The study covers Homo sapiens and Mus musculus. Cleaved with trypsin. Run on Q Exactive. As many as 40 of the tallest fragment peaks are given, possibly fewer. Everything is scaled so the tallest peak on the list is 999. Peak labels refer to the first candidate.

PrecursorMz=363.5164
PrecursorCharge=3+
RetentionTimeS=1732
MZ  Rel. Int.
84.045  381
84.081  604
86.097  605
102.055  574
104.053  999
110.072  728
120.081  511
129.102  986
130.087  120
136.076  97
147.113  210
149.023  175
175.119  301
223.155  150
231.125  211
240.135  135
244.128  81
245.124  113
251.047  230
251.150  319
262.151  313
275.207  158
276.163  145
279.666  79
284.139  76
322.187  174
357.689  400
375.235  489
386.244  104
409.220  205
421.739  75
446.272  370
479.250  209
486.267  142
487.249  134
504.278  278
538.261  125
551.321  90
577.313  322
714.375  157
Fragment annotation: 84.08 -> immonium K-NH3; 86.10 -> immonium L/I; 104.05 -> immonium M; 110.07 -> immonium H; 175.12 -> y1; 244.13 -> int DK; 245.12 -> y2-NH3; 262.15 -> y2; 357.69 -> y6(2+); 375.24 -> y3; 421.74 -> y7(2+); 446.27 -> y4; 479.25 -> y8(2+); 577.31 -> y5; 714.38 -> y6
Candidates:
* MDKHMAISR: very high, 99%
Error: +0.6 ppm
Cleavages seen: 8 of 8
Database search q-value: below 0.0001
Measured neutral mass: 1087.527 Da
Residues whose order the peaks leave open: none